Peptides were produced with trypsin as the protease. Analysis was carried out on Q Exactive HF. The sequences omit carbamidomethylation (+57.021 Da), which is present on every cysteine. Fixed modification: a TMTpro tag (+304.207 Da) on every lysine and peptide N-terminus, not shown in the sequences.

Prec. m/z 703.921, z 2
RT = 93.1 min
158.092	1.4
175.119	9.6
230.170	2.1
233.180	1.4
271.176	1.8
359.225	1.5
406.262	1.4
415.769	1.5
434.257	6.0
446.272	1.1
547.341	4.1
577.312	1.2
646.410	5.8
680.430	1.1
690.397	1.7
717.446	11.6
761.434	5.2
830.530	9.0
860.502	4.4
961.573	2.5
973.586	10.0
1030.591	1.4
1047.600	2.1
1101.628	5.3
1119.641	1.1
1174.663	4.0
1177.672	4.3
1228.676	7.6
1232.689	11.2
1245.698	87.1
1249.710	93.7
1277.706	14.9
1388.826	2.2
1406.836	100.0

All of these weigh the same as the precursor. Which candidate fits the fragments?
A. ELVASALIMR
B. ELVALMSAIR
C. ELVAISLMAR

Selected: B, ELVALMSAIR. b and y ions that find a matching peak: 9 for A, 14 for B and 11 for C.

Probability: 99%
Peak assignments:
y1: 175.119
y4: 446.272
y5: 577.312
y6: 690.397
y7: 761.434
y8: 860.502
y9: 973.586
b1: 434.257
b2: 547.341
b3: 646.410
b4: 717.446
b5: 830.530
b6: 961.573
b8: 1119.641
y1-17: 158.092
y2-17: 271.176
b7-18: 1030.591
b8-18: 1101.628
a1: 406.262
precursor: 1406.836